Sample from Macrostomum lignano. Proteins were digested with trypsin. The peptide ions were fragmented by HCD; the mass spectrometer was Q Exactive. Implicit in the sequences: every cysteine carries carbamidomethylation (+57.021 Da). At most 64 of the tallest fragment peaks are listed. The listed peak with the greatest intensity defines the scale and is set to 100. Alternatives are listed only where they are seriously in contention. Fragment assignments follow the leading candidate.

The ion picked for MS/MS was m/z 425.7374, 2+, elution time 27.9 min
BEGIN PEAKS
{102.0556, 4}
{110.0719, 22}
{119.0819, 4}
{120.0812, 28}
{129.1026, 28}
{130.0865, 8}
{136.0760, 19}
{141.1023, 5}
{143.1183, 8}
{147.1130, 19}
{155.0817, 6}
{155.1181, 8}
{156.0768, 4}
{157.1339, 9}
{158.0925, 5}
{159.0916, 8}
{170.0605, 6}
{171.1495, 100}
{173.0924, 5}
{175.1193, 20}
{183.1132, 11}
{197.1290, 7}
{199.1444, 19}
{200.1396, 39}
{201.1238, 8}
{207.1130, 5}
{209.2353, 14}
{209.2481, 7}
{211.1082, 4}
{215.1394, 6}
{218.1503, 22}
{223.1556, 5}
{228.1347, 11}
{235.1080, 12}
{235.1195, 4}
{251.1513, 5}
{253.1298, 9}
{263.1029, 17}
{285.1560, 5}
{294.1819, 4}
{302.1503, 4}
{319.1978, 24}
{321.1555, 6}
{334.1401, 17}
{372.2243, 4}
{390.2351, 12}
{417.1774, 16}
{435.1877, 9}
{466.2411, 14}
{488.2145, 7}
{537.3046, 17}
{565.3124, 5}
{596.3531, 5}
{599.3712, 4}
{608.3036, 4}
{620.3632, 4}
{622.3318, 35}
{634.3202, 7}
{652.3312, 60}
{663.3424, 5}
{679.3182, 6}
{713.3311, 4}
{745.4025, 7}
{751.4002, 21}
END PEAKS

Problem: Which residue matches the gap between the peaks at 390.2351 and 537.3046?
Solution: Observed 147.0695, residue mass 147.0684, matched to phenylalanine (F).

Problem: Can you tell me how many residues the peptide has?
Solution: It contains 8 residues.

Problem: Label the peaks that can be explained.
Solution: {"147.11": "y1 +K", "218.15": "y2 +A", "319.20": "y3 +T", "390.24": "y4 +A", "537.30": "y5 +F", "652.33": "y6 +D", "751.40": "y7 +V", "199.14": "b2 +VV", "129.10": "y1-H2O", "130.09": "y1-NH3", "200.14": "y2-H2O", "201.12": "y2-NH3", "372.22": "y4-H2O", "634.32": "y6-H2O", "171.15": "a2", "155.08": "int. AT-H2O", "173.09": "int. AT", "235.11": "int. DF-CO", "263.10": "int. DF", "334.14": "int. DFA", "435.19": "int. DFAT", "120.08": "F immonium"}

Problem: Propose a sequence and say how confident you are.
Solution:
#1 VVDFATAK, 99%

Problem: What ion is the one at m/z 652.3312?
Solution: The peak at m/z 652.3312 comes from y6, that is, the last 6 residues (DFATAK), charge 1+.

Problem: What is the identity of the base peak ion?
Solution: It is a2 at m/z 171.1495: the first 2 residues (VV), charge 1+, minus CO.